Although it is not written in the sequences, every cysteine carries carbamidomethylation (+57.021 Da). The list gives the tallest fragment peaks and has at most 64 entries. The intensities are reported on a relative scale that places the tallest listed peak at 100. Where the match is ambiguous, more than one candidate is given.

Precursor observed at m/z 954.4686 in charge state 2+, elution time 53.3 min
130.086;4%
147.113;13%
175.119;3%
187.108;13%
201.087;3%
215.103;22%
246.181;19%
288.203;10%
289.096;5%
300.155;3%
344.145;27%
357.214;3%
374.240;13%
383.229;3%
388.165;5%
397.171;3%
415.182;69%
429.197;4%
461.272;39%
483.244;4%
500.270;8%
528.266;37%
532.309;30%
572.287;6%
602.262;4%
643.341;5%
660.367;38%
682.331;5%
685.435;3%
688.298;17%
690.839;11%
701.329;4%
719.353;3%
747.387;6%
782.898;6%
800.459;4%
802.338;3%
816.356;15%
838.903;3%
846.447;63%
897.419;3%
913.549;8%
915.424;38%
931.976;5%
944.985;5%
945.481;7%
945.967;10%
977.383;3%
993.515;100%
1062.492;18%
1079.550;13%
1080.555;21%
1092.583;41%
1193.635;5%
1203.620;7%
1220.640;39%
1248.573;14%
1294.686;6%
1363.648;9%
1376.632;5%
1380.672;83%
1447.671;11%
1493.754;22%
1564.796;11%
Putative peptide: DVEALCQVFWQASQVK [99%]
Modifications: only the fixed ones
Theoretical neutral mass: 1906.9247 Da
Precursor error: -1.1 ppm
Order not fixed by the main ion series: D1-V2
Fragment matches: y1 +K 147.113, y2 +V 246.181, y3 +Q 374.240, y4 +S 461.272, y5 +A 532.309, y6 +Q 660.367, y7 +W 846.447, y8 +F 993.515, y9 +V 1092.583, y10 +Q 1220.640, y11 +C 1380.672, y11²⁺ 690.839, y12 +L 1493.754, y12²⁺ 747.387, y13 +A 1564.796, y13²⁺ 782.898, b2 +DV 215.103, b3 +E 344.145, b4 +A 415.182, b5 +L 528.266, b6 +C 688.298, b7 +Q 816.356, b8 +V 915.424, b9 +F 1062.492, b10 +W 1248.573, b11 +Q 1376.632, b12 +A 1447.671, y1-NH3 130.086, y3-NH3 357.214, y6-NH3 643.341, y10-NH3 1203.620, y11-NH3 1363.648, y11-NH3²⁺ 682.331, y14-NH3²⁺ 838.903, b4-H2O 397.171, b8-H2O 897.419, a2 187.108, a5 500.270, int. EA 201.087, int. CQ 289.096, int. VEA 300.155, int. CQV 388.165

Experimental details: Ion dissociation was performed by HCD. Sample: chemically synthesised peptides.